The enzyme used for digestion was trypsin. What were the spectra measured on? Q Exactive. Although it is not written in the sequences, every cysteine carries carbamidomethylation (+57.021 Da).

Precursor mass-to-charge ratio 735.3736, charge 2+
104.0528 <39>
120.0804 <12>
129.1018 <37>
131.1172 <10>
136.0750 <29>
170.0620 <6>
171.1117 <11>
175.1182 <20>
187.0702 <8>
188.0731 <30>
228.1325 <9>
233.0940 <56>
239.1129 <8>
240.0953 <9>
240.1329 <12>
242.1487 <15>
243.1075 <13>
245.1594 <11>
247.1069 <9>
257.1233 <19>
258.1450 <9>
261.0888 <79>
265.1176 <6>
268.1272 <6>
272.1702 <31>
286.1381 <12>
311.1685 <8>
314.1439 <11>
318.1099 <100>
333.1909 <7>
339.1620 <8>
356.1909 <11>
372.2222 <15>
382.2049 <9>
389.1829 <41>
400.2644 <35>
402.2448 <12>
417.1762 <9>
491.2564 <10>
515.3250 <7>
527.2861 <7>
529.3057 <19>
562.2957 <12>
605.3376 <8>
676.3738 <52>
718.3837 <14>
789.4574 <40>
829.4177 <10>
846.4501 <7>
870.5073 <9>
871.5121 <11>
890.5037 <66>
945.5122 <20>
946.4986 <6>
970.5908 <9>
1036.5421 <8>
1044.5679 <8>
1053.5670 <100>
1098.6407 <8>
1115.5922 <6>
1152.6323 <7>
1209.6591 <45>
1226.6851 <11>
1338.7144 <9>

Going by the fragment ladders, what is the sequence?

From precursor m/z 735.3736 and charge 2+, the neutral mass comes to 1468.733 Da.

y ions: C-terminus first, starting mass water plus a proton (19.018):
y1 175.1182: +156.1004 = R
y2 272.1702: +97.0520 = P
y3 400.2644: +128.0942 = K
y4 529.3057: +129.0413 = E
y5 676.3738: +147.0681 = F
y6 789.4574: +113.0836 = L/I
y7 890.5037: +101.0463 = T
y8 1053.5670: +163.0633 = Y
y9 1152.6323: +99.0653 = V
y10 1209.6591: +57.0268 = G
Last y ion to whole peptide (MH+): 260.08 = possibly E + M (order not shown)

b ladder from the N-terminus, baseline proton = 1.007:
b2 261.0888: +260.0815 = possibly E + M (order not shown)
b3 318.1099: +57.0211 = G
b4 417.1762: +99.0663 = V

So far the sequence reads <gap 260.0815>GVYTLFEKPR, with masses in place of the unread parts. I and L are not distinguished.

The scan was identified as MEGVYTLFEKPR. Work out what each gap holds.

260.0815: ME, 260.083 by calculation
The whole peptide comes to 1468.738 Da, against 1468.733 measured.

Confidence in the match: 99%
Marked peaks: 1053.57 [y8], 318.11 [b3], 261.09 [b2], 890.50 [y7], 233.09 [a2], 676.37 [y5], 1209.66 [y10], 389.18 [a4], 789.46 [y6], 104.05 [imm(M)], 400.26 [y3], 272.17 [y2], 136.08 [imm(Y)], 175.12 [y1], 529.31 [y4], 286.14 [internal-EGV], 240.13 [internal-EK-18], 120.08 [imm(F)], 258.15 [internal-EK], 417.18 [b4], 247.11 [internal-YT-18], 605.34 [y10(2+)], 187.07 [internal-EG], 1036.54 [y8-17], 1152.63 [y9], 527.29 [y8(2+)], 265.12 [internal-YT], 268.13 [internal-EGV-18]